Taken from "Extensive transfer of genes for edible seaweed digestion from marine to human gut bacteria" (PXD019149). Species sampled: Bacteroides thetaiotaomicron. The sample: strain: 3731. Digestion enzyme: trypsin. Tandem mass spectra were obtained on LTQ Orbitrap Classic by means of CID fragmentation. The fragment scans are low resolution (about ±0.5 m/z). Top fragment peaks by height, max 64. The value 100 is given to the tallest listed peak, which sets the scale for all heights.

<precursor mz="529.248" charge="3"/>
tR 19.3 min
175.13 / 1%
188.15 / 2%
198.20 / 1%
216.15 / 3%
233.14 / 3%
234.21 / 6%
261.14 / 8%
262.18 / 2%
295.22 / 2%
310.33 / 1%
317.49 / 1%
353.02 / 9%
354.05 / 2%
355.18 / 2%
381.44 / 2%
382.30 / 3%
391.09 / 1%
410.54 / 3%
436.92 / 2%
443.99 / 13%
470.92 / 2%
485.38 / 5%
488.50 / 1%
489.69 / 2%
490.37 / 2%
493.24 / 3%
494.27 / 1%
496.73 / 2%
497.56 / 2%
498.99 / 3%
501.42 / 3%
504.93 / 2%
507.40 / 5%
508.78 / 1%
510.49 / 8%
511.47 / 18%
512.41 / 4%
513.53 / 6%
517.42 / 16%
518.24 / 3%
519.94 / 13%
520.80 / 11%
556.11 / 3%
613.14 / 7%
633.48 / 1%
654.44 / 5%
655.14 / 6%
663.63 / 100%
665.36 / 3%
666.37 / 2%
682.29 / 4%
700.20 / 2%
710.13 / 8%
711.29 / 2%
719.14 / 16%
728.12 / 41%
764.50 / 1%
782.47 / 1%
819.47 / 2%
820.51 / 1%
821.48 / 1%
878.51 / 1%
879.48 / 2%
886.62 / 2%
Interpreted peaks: 663.63 (y13(2+)) | 728.12 (y14(2+)) | 719.14 (y14-18(2+)) | 443.99 (y9(2+)) | 261.14 (b2) | 682.29 (b6-18) | 233.14 (a2) | 700.20 (b6) | 886.62 (y9) | 295.22 (y6(2+))
Rank 1: METNSHPEAAASNVK
ID confidence: 99%
Close rivals: nothing close
Theoretical neutral mass: 1584.7202 Da | Protein: Mobilization protein MbpC (mbpC, A0A139L179) | Observed mass: 1584.722 Da